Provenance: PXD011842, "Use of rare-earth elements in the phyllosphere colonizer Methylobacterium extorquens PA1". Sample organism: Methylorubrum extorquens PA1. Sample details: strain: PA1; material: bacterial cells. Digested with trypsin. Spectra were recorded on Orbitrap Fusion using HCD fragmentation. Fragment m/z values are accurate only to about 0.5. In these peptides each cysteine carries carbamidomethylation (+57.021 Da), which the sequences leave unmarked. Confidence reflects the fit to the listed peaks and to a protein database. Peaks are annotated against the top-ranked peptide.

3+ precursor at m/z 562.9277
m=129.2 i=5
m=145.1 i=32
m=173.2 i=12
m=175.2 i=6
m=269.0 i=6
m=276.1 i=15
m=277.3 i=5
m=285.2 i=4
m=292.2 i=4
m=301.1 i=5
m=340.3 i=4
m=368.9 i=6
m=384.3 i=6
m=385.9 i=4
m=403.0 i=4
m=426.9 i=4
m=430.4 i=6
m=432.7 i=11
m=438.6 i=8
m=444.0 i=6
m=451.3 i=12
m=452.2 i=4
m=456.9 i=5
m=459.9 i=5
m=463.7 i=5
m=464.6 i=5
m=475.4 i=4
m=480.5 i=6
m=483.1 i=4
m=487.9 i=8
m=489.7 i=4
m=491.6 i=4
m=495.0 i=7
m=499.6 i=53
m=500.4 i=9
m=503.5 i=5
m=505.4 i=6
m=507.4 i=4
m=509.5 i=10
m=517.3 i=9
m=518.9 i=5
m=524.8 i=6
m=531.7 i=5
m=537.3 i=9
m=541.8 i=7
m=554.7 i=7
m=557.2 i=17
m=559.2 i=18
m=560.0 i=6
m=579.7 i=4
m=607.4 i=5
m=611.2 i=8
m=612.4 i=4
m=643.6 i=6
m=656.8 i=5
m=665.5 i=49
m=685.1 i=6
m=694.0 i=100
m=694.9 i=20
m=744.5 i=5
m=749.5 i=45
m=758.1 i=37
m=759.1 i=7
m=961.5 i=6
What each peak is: 175.2 (y1 +R); 276.1 (y2 +T); 432.7 (y8 2+); 961.5 (y9 +P); 559.2 (y10 2+ +R); 665.5 (y12 2+ +PD); 694.0 (y13 2+ +G); 758.1 (y14 2+ +Q); 173.2 (b2 +TA); 301.1 (b3 +Q); 145.1 (a2); 557.2 (parent-H2O 3+)
Leading candidate: TAQGPDRPGEDGTETR - 99%
Elemental formula: C66H107N23O29
Theoretical neutral mass: 1685.7605 Da
Precursor error: +0.5 ppm
Taxon: Methylorubrum extorquens
Residues the ladder does not order: T1-A2, P5-D6, G9-E14